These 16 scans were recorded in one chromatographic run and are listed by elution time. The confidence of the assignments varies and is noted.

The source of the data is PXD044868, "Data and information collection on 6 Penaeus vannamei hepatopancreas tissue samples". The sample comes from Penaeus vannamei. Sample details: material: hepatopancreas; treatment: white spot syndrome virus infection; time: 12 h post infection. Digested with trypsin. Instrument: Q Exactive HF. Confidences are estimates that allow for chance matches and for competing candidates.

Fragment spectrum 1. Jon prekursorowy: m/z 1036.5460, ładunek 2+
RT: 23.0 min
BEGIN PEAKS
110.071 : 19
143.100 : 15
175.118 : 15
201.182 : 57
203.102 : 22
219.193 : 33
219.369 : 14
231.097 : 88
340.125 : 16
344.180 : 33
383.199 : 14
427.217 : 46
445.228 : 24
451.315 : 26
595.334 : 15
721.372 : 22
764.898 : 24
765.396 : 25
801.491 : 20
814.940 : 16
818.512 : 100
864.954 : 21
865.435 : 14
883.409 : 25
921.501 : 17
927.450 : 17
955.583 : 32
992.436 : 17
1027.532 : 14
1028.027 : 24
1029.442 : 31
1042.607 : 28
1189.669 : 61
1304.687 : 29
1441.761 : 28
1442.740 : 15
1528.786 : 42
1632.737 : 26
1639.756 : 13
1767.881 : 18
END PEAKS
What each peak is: 451.315 [y_1 +K(+304.21)]; 818.512 [y_4 +PNR]; 955.583 [y_5 +H]; 1042.607 [y_6 +S]; 1189.669 [y_7 +F]; 595.334 [y_7^2]; 1304.687 [y_8 +D]; 1441.761 [y_9 +H]; 721.372 [y_9^2]; 1528.786 [y_10 +S]; 764.898 [y_10^2]; 864.954 [y_12^2 +TV]; 921.501 [y_13^2 +L]; 231.097 [b_2 +TE]; 344.180 [b_3 +L]; 445.228 [b_4 +T]; 883.409 [b_8]; 801.491 [y_4-NH3]; 427.217 [b_4-H2O]; 203.102 [a_2]; 1027.532 [prec-H2O^2]; 1028.027 [prec-NH3^2]; 340.125 [internal-SHD]; 110.071 [immonium H]; 765.396 [y_10^2 M+1]
Likeliest peptide: TELTVSHDFSHPNRK(+304.21) (prob. 0.99)
Calculated monoisotopic mass: 2071.0754 Da

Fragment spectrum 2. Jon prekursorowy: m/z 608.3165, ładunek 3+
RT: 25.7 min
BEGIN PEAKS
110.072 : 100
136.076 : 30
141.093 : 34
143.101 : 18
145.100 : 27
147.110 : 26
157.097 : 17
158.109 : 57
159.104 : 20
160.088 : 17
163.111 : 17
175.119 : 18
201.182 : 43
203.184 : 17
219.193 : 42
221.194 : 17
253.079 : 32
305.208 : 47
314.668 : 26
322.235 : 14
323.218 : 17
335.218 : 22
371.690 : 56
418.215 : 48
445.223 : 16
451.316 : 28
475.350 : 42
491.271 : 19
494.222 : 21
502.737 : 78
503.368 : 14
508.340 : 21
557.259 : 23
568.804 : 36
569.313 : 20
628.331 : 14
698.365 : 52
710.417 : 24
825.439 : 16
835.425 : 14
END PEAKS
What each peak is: 451.316 [y_1 +K(+304.21)]; 508.340 [y_2 +G]; 710.417 [y_4 +AM]; 825.439 [y_5 +N(+0.98)]; 698.365 [b_3 +(+304.21)-TYE]; 835.425 [b_4 +H]; 418.215 [b_4^2]; 557.259 [b_6^2 +YN(+0.98)]; 110.072 [immonium H]; 136.076 [immonium Y]
Likeliest peptide: (+304.21)-TYEHYN(+0.98)AMGK(+304.21) (prob. 0.95)
Calculated monoisotopic mass: 1821.9181 Da; Protein: NADPH--cytochrome P450 reductase (C7M84_005903, A0A3R7MG60)

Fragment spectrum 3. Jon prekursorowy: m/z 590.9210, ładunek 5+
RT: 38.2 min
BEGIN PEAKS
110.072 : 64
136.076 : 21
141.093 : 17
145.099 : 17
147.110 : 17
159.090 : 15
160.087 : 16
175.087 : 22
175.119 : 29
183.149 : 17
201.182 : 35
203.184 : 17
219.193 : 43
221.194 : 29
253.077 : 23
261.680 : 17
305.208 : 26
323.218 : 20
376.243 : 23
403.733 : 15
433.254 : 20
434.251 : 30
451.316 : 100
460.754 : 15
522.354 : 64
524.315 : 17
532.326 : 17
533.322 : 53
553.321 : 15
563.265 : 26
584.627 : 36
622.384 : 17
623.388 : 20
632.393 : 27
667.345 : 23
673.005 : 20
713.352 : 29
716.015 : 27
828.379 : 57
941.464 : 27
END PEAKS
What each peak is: 451.316 [y_1 +K(+304.21)]; 522.354 [y_2 +A]; 261.680 [y_2^2]; 403.733 [b_4^2]; 460.754 [b_5^2 +N]; 667.345 [b_9^2]; 673.005 [b_15^3]; 716.015 [b_16^3 +E]; 110.072 [immonium H]
Likeliest peptide: (+304.21)-NHIHNLN(+0.98)NAFNVAHDELGIAK(+304.21) (prob. 0.30); alternatively (+304.21)-NHIHNLNN(+0.98)AFNVAHDELGIAK(+304.21) (prob. 0.20)
Too few site-determining ions to place the modification firmly.

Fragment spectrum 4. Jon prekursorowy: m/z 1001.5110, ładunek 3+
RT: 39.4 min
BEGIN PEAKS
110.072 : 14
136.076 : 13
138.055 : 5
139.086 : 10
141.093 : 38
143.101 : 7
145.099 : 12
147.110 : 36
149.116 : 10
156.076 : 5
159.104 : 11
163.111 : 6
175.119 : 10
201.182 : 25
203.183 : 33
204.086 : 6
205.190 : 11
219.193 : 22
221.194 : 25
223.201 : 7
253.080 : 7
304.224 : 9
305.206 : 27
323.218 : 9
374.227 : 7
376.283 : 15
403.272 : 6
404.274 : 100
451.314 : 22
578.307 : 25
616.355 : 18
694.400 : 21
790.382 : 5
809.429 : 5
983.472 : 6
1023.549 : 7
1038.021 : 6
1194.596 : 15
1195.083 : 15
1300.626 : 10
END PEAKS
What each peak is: 451.314 [y_1 +K(+304.21)]; 578.307 [b_3 +(+304.21)-GTD]; 790.382 [b_5 +PD]; 136.076 [immonium Y]
Likeliest peptide: (+304.21)-GTDPDTDSYSVFWDNNK(+304.21)K(+304.21) picked at isotope +1 (prob. 0.35); alternatively (+304.21)-GTDPDTDSYSVFWDN(+0.98)NK(+304.21)K(+304.21) (prob. 0.15); alternatively (+304.21)-GTDPDTDSYSVFWDNN(+0.98)K(+304.21)K(+304.21) (prob. 0.05)
Either deamidation, or the instrument picked a heavier isotope.

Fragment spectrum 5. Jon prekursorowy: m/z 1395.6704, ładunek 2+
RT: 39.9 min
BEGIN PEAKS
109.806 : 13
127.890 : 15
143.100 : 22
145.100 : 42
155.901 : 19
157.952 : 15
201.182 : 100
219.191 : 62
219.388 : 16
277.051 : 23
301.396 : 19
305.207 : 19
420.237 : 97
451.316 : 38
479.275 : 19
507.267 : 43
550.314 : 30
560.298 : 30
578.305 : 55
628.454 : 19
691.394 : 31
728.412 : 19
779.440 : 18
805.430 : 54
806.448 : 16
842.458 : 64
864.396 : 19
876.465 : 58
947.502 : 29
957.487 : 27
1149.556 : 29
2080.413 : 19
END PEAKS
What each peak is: 451.316 [y_1 +K(+304.21)]; 728.412 [y_3 +YN]; 842.458 [y_4 +N]; 957.487 [y_5 +N(+0.98)]; 420.237 [b_1 +(+304.21)-D]; 507.267 [b_2 +S]; 578.305 [b_3 +A]; 691.394 [b_4 +L]; 805.430 [b_5 +N]; 876.465 [b_6 +A]; 947.502 [b_7 +A]; 1149.556 [b_9 +SD]; 560.298 [b_3-H2O]; 479.275 [a_2]; 550.314 [a_3]
Likeliest peptide: (+304.21)-DSALNAASDASTDFYN(+0.98)NYNK(+304.21) (prob. 0.85)
Calculated monoisotopic mass: 2789.3242 Da; Protein: Dystonin (C7M84_001424, A0A423TTR8)

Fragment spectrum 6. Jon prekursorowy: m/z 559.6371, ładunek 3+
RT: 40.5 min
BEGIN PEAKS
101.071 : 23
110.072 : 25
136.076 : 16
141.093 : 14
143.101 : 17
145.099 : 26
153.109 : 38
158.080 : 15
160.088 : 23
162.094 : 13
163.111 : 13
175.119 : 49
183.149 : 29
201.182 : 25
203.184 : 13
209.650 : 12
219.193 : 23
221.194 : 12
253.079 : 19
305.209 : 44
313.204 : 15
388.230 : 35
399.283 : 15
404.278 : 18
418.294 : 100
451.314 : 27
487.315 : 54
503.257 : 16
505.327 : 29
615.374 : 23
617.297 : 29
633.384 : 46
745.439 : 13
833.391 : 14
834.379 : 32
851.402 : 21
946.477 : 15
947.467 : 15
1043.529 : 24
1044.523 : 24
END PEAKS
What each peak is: -
Likeliest peptide: unknown

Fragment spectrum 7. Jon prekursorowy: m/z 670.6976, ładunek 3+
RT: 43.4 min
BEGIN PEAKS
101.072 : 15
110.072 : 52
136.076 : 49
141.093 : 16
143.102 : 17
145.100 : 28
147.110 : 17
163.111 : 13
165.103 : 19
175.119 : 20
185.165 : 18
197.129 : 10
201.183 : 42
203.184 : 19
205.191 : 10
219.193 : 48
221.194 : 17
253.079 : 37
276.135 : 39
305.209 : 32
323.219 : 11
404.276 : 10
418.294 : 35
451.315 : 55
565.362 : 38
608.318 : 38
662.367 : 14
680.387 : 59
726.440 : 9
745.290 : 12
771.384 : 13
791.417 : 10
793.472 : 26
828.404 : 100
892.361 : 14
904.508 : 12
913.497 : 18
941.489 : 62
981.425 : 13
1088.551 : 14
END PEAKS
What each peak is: 451.315 [y_1 +K(+304.21)]; 565.362 [y_2 +N]; 680.387 [y_3 +N(+0.98)]; 793.472 [y_4 +I]; 608.318 [b_3 +(+304.21)-STD]; 771.384 [b_4 +Y]; 828.404 [b_5 +G]; 941.489 [b_6 +I]; 1088.551 [b_7 +F]; 904.508 [y_5-NH3]; 913.497 [a_6]; 276.135 [internal-FQ]; 101.072 [immonium Q]; 136.076 [immonium Y]
Likeliest peptide: (+304.21)-STDYGIFQIN(+0.98)NK(+304.21) picked at isotope +1 (prob. 0.90)
Calculated monoisotopic mass: 2008.0727 Da

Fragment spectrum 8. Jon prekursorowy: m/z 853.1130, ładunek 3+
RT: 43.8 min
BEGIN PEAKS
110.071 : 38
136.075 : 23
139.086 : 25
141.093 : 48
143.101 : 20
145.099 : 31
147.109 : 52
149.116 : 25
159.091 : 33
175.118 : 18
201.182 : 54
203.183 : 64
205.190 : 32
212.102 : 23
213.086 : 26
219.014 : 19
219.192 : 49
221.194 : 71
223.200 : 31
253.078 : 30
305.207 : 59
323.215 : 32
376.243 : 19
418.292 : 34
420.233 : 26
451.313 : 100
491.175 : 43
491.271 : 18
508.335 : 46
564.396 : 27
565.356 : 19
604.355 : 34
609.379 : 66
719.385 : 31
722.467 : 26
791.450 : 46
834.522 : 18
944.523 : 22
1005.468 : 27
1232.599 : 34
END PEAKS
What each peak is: 451.313 [y_1 +K(+304.21)]; 508.335 [y_2 +G]; 609.379 [y_3 +T]; 722.467 [y_4 +I]; 420.233 [b_1 +(+304.21)-D]; 491.271 [b_2 +A]; 604.355 [b_3 +L]; 719.385 [b_4 +D]; 1005.468 [b_7 +N(+0.98)GN]; 1232.599 [b_9 +VQ]; 491.175 [internal-PDYN(+0.98)]; 136.075 [immonium Y]; 305.207 [cleaved tag]
Likeliest peptide: (+304.21)-DALDN(+0.98)GNVQPDYN(+0.98)LITGK(+304.21) (prob. 0.50); alternatively (+304.21)-DALDN(+0.98)GNVQPDYNLITGK(+304.21) picked at isotope +1 (prob. 0.30); alternatively (+304.21)-DALDNGN(+0.98)VQPDYN(+0.98)LITGK(+304.21) (prob. 0.15)
Protein: Xanthine dehydrogenase (C7M84_013571, A0A3R7NW33)

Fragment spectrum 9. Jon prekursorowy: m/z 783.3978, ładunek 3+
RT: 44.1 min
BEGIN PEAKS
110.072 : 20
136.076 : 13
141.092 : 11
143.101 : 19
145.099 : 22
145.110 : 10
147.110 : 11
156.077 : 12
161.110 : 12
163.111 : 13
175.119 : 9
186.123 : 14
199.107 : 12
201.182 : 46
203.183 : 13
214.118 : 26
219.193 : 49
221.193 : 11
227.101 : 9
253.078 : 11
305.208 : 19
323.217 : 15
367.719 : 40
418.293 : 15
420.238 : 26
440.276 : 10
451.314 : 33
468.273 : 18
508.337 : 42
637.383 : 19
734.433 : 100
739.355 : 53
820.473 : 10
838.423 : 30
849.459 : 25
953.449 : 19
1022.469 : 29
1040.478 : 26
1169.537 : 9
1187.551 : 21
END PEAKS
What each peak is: 451.314 [y_1 +K(+304.21)]; 508.337 [y_2 +G]; 637.383 [y_3 +E]; 734.433 [y_4 +P]; 367.719 [y_4^2]; 849.459 [y_5 +D]; 420.238 [b_1 +(+304.21)-D]; 739.355 [b_4 +FGD]; 838.423 [b_5 +V]; 953.449 [b_6 +N(+0.98)]; 1040.478 [b_7 +S]; 1187.551 [b_8 +F]; 1022.469 [b_7-H2O]; 1169.537 [b_8-H2O]; 186.123 [internal-VN-CO]; 199.107 [internal-PE-CO]; 214.118 [internal-VN]; 227.101 [internal-PE]
Likeliest peptide: (+304.21)-DFGDVN(+0.98)SFVNVDPEGK(+304.21) (prob. 0.99)
Calculated monoisotopic mass: 2347.1793 Da

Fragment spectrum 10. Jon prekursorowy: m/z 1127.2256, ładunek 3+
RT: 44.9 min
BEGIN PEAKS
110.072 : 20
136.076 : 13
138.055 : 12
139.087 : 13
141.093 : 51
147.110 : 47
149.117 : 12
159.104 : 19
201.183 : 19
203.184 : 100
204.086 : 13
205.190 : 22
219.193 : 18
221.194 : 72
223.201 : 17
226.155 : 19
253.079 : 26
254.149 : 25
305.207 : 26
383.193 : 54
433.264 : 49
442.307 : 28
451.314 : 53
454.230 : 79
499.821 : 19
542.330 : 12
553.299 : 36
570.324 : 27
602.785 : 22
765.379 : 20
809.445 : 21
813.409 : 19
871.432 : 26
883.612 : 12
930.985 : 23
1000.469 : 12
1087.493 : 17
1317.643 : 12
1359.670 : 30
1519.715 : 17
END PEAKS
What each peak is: 451.314 [y_1 +K(+304.21)]; 883.612 [y_2 +K(+304.21)]; 442.307 [y_2^2]; 499.821 [y_3^2 +D]; 809.445 [y_8^2]; 930.985 [y_11^2 +GAD]; 433.264 [b_1 +(+304.21)-Q]; 570.324 [b_2 +H]; 871.432 [b_4 +WD]; 1000.469 [b_5 +E]; 602.785 [b_7^2 +FG]; 1317.643 [b_8 +I]; 1519.715 [b_10 +SN(+0.98)]; 553.299 [b_2-NH3]; 542.330 [a_2]; 110.072 [immonium H]
Likeliest peptide: (+304.21)-QHWDEFGISN(+0.98)GADGFNWDDK(+304.21)K(+304.21) (prob. 0.95)
Calculated monoisotopic mass: 3378.6673 Da; Protein: cellulase (C7M84_008221, A0A3R7MDC4)

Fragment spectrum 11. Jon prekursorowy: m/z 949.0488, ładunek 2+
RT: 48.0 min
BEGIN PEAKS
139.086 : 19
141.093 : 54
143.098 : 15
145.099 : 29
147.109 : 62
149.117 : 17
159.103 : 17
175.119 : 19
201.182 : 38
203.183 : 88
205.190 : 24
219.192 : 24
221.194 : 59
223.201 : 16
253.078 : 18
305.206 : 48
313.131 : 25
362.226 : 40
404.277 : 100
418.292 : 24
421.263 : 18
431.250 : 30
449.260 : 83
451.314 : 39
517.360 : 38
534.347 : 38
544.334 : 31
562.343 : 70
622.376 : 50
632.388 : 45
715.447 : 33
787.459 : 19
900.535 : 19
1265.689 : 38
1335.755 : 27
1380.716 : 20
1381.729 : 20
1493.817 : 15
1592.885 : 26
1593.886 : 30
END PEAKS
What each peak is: 175.119 [y_1 +R]; 715.447 [y_6]; 1265.689 [y_11]; 1380.716 [y_12 +N(+0.98)]; 1493.817 [y_13 +L]; 404.277 [b_1 +(+304.21)-V]; 517.360 [b_2 +L]; 632.388 [b_3 +N(+0.98)]; 1381.729 [y_12 M+1]
Likeliest peptide: (+304.21)-VLN(+0.98)NAHLDVLNLTR (prob. 0.60)

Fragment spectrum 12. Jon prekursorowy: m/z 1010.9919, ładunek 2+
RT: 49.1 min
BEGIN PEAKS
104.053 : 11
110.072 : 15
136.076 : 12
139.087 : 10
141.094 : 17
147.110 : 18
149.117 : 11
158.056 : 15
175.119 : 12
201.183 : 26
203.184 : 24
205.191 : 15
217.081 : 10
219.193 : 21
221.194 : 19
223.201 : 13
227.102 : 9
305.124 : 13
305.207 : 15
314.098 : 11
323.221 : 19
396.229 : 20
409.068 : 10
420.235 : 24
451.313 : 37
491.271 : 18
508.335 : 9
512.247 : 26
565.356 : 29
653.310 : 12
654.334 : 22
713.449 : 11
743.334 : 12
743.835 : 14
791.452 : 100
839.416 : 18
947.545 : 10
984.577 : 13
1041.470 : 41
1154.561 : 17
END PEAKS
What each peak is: 451.313 [y_1 +K(+304.21)]; 713.449 [y_3 +YV]; 984.577 [y_6 +GVD]; 217.081 [b_2 +TD]; 136.076 [immonium Y]
Likeliest peptide: TDADTFAEWGVDYVK(+304.21) (prob. 0.65)

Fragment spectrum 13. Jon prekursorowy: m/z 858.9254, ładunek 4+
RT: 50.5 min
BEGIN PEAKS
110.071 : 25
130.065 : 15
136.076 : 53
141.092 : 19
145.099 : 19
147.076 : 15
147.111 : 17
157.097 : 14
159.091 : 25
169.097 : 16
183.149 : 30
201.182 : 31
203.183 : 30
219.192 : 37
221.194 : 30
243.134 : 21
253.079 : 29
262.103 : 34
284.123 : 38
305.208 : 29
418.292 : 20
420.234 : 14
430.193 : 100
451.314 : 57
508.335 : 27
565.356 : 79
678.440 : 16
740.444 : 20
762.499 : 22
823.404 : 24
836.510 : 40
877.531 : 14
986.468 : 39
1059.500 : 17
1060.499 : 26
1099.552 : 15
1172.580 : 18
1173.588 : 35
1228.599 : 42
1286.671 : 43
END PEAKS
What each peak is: 451.314 [y_1 +K(+304.21)]; 508.335 [y_2 +G]; 565.356 [y_3 +G]; 678.440 [y_4 +I]; 836.510 [y_6 +GT]; 823.404 [b_5]; 986.468 [b_6 +Y]; 1099.552 [b_7 +I]; 1228.599 [b_8 +E]; 136.076 [immonium Y]; 159.091 [immonium W]; 305.208 [cleaved tag]
Likeliest peptide: (+304.21)-TSQSN(+0.98)YIEIVSNDSGC(+57.02)WSYVGTIGGK(+304.21) picked at isotope +1 (prob. 0.65); alternatively (+304.21)-TSQSN(+0.98)YIEIVSN(+0.98)DSGC(+57.02)WSYVGTIGGK(+304.21) (prob. 0.20)
Either deamidation, or the instrument picked a heavier isotope.

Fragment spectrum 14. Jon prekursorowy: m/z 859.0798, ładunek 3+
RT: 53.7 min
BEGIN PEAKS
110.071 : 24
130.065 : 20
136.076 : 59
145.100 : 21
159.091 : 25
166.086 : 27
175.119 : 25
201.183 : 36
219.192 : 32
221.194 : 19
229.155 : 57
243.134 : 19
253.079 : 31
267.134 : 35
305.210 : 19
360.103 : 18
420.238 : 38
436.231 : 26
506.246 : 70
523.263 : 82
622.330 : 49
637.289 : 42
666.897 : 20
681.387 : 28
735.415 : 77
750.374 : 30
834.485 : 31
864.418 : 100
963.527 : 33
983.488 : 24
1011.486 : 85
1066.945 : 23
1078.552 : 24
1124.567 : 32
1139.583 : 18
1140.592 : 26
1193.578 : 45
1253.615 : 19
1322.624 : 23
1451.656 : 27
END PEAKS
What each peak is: 175.119 [y_1 +R]; 436.231 [y_4 +GFG]; 523.263 [y_5 +S]; 622.330 [y_6 +V]; 735.415 [y_7 +L]; 834.485 [y_8 +V]; 963.527 [y_9 +E]; 1078.552 [y_10 +D]; 1193.578 [y_11 +N(+0.98)]; 1322.624 [y_12 +E]; 1451.656 [y_13 +E]; 420.238 [b_1 +(+304.21)-D]; 637.289 [b_3 +GC(+57.02)]; 750.374 [b_4 +L]; 864.418 [b_5 +N]; 1011.486 [b_6 +F]; 1124.567 [b_7 +I]; 1253.615 [b_8 +E]; 983.488 [a_6]; 243.134 [internal-IE]; 360.103 [internal-EN(+0.98)D]; 305.210 [cleaved tag]
Likeliest peptide: (+304.21)-DGC(+57.02)LNFIEEN(+0.98)DEVLVSGFGR (prob. 0.90)
Calculated monoisotopic mass: 2574.2215 Da; Protein: Small ribosomal subunit protein uS12 (C7M84_022711, A0A3R7MJ77)

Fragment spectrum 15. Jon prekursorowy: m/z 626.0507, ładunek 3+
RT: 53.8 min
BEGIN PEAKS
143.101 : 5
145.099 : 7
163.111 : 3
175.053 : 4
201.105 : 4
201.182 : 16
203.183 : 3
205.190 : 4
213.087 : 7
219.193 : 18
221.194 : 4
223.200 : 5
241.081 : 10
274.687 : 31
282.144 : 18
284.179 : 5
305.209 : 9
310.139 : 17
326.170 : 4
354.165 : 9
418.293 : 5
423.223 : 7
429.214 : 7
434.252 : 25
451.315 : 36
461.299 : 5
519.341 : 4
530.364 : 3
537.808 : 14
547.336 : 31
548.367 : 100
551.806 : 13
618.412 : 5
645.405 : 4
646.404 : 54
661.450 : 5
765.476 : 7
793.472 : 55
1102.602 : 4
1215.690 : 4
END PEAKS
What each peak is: 451.315 [y_1 +K(+304.21)]; 548.367 [y_2 +P]; 274.687 [y_2^2]; 661.450 [y_3 +I]; 434.252 [b_1 +(+304.21)-E]; 547.336 [b_2 +I]; 646.404 [b_3 +V]; 793.472 [b_4 +F]; 1102.602 [b_7 +PT(-18.01)E]; 1215.690 [b_8 +L]; 519.341 [a_2]; 618.412 [a_3]; 765.476 [a_4]; 213.087 [internal-T(-18.01)E]; 310.139 [internal-PT(-18.01)E]; 326.170 [internal-T(-18.01)EL]; 423.223 [internal-PT(-18.01)EL]; 305.209 [cleaved tag]
Likeliest peptide: (+304.21)-EIVFPT(-18.01)ELIPK(+304.21) (prob. 0.60); alternatively (+304.21)-EIVFPTE(-18.01)LIPK(+304.21) (prob. 0.25)
Too few site-determining ions to place the modification firmly.
Protein: Uncharacterized protein (C7M84_009146, A0A3R7M492)

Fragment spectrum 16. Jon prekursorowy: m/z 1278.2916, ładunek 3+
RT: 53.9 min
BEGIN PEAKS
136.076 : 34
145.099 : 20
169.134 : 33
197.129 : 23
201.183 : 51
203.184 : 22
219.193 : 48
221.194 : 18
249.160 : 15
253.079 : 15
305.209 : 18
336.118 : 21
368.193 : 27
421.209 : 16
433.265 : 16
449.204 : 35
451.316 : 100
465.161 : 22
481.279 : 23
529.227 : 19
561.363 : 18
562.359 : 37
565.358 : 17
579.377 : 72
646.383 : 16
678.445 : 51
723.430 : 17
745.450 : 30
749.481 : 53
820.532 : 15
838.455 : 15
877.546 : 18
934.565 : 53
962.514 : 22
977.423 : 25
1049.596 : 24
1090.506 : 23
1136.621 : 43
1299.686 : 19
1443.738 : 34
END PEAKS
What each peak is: 451.316 [y_1 +K(+304.21)]; 579.377 [y_2 +Q]; 678.445 [y_3 +V]; 749.481 [y_4 +A]; 877.546 [y_6 +GA]; 934.565 [y_7 +G]; 1049.596 [y_8 +D]; 1136.621 [y_9 +S]; 1299.686 [y_10 +Y]; 1443.738 [y_12 +GS]; 962.514 [y_17^2]; 449.204 [b_4]; 977.423 [b_9]; 1090.506 [b_10 +L]; 561.363 [y_2-H2O]; 249.160 [a_2]; 421.209 [a_4]; 169.134 [internal-PV-CO]; 197.129 [internal-PV]; 336.118 [internal-YGD]; 368.193 [internal-PVGN]; 481.279 [internal-PVGNL]; 136.076 [immonium Y]
Likeliest peptide: IYGDIQDGDLLATANSFDPVGNLGSYSDGGAAVQK(+304.21) (prob. 0.90)
Calculated monoisotopic mass: 3831.8746 Da